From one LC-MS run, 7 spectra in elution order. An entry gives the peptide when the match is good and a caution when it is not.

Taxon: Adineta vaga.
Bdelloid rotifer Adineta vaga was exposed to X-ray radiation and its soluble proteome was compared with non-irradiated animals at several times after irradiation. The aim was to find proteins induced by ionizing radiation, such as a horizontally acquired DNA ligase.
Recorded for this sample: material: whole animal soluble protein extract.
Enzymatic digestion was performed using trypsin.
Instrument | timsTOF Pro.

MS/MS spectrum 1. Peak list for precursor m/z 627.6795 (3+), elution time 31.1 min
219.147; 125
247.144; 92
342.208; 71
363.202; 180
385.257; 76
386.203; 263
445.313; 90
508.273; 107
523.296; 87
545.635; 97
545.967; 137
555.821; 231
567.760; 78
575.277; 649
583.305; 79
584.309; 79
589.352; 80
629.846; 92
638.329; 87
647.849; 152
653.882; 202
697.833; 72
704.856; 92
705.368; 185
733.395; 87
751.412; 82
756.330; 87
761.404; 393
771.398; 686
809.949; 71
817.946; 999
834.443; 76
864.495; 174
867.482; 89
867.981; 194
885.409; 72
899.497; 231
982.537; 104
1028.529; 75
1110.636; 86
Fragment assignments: no ion series assigned
Proposed peptide: no peptide assigned

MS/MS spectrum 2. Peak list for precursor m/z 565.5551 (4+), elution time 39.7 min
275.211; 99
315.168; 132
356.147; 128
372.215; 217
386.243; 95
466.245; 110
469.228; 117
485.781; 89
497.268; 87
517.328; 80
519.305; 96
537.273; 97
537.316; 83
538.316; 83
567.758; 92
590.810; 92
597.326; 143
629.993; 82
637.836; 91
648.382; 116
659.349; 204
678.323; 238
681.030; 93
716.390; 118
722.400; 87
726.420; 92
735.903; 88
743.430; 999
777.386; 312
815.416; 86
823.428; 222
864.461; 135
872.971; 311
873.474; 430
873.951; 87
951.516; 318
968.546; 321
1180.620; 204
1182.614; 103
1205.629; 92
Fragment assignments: no ion series assigned
Proposed peptide: unidentified

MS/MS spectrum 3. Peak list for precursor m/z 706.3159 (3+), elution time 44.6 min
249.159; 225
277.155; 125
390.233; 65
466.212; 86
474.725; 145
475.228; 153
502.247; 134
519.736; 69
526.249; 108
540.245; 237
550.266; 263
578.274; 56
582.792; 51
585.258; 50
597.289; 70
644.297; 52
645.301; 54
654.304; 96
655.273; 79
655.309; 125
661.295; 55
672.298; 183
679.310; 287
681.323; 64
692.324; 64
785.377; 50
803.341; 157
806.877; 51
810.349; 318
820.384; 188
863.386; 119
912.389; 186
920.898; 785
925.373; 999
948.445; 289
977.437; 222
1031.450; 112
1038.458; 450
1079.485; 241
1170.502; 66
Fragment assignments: no ion series assigned
Proposed peptide: none found

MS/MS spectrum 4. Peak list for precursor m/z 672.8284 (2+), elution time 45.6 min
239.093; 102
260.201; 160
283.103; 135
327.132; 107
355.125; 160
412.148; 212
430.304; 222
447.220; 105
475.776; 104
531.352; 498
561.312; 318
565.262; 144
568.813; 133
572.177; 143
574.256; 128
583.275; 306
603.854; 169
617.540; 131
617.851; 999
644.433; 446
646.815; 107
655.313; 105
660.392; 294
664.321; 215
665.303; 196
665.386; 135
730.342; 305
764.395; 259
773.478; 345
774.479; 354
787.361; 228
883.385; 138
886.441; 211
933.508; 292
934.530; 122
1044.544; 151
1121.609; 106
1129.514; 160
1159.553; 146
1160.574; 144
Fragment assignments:
260.201,y2 +IK
430.304,y4 +GL
531.352,y5 +T
644.433,y6 +L
773.478,y7 +E
933.508,y8 +C[Carbamidomethyl]
1159.553,y10 +N[Ammonia-loss]E
283.103,b3 +GQN[Ammonia-loss]
412.148,b4 +E
572.177,b5 +C[Carbamidomethyl]
1044.544,y9-18
664.321,precursor-17^2
355.125,internal QN[Ammonia-loss]E
Proposed peptide: GQN[Ammonia-loss]EC[Carbamidomethyl]ELTGLIK - favoured; GQ[Ammonia-loss]NEC[Carbamidomethyl]ELTGLIK - outside chance
Localization is not certain.

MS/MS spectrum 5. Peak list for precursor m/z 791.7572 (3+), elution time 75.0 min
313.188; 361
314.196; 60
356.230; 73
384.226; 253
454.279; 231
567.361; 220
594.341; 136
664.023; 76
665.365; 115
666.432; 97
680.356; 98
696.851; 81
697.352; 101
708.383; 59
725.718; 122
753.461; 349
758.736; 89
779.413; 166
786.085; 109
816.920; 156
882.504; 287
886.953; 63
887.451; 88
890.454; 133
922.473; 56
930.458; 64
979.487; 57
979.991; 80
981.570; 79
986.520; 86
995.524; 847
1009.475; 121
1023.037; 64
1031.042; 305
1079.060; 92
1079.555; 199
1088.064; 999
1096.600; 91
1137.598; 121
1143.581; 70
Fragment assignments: no ion series assigned
Proposed peptide: no reliable match

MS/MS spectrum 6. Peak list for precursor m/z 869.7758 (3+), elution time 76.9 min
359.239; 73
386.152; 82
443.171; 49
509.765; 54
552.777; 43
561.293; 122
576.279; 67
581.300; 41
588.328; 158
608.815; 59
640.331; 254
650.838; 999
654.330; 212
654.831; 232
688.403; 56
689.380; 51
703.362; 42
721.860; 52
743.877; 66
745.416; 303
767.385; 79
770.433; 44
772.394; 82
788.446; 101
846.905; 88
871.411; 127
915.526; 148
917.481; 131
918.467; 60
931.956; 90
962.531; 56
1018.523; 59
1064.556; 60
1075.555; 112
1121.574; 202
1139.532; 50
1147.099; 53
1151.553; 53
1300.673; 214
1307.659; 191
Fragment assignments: no ion series assigned
Proposed peptide: no confident match

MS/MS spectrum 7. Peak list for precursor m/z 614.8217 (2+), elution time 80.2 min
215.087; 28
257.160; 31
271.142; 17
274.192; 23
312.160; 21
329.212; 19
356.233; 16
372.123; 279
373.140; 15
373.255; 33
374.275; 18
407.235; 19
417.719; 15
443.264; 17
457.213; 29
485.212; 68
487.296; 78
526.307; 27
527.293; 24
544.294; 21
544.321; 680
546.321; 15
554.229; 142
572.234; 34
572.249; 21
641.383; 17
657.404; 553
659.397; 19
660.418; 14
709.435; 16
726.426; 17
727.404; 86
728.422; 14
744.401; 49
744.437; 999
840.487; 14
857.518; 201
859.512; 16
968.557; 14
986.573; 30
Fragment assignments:
274.192,y2 +VR
373.255,y3 +V
487.296,y4 +N
544.321,y5 +G
657.404,y6 +I
744.437,y7 +S
857.518,y8 +L
986.573,y9 +E
372.123,b3 +C[Pyro-carbamidomethyl]VE
485.212,b4 +L
572.234,b5 +S
257.160,y2-17
356.233,y3-17
527.293,y5-17
726.426,y7-18
727.404,y7-17
840.487,y8-17
968.557,y9-18
554.229,b5-18
215.087,a2
457.213,a4
271.142,internal GNV
Proposed peptide: C[Pyro-carbamidomethyl]VELSIGNVVR - favoured